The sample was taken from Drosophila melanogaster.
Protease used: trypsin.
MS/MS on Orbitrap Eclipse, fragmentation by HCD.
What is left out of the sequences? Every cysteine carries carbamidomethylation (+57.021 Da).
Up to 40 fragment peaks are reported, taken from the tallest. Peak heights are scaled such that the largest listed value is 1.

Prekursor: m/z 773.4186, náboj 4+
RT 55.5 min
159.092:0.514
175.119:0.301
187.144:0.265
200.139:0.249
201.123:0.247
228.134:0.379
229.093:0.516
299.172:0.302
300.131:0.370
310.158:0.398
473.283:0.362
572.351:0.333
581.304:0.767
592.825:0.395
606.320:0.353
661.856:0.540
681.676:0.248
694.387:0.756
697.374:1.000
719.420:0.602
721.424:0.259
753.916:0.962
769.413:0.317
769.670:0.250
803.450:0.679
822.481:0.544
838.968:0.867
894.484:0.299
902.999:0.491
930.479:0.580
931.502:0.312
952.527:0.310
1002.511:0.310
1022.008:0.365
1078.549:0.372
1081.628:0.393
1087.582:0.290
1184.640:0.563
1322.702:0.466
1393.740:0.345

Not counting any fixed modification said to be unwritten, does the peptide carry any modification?
The answer is no.

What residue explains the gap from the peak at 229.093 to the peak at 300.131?
The distance between the peaks is 71.038, which fits the residue mass of alanine (A), 71.037.

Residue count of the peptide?
Number of residues: 28.

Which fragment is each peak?
y1	175.119
y5	581.304
y6	694.387
y7	822.481
y12	1322.702
y12++	661.856
y13	1393.740
y13++	697.374
y14++	753.916
y15++	803.450
y16++	838.968
y17++	902.999
y18++	952.527
b2	229.093
b3	300.131
b20++	1078.549
y17-NH3++	894.484
y20-NH3++	1087.582
int. AK	200.139
int. TV	201.123
int. VQ	228.134
int. VQA	299.172
W immonium	159.092

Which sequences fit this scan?
NNACKLAKWTVQAVLAGSDQLKLGYVSR 99%

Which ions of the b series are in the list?
b2, b3 and b20.

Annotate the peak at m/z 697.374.
The identity of the m/z 697.374 peak is y13++: the last 13 residues (AGSDQLKLGYVSR), charge 2+.

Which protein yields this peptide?
Eukaryotic translation initiation factor 3 subunit D-1 (eIF3d1, Q9VCK0), residues 434 to 461.

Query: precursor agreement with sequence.
Since the calculated m/z is 773.4184, the error works out to +0.3 ppm.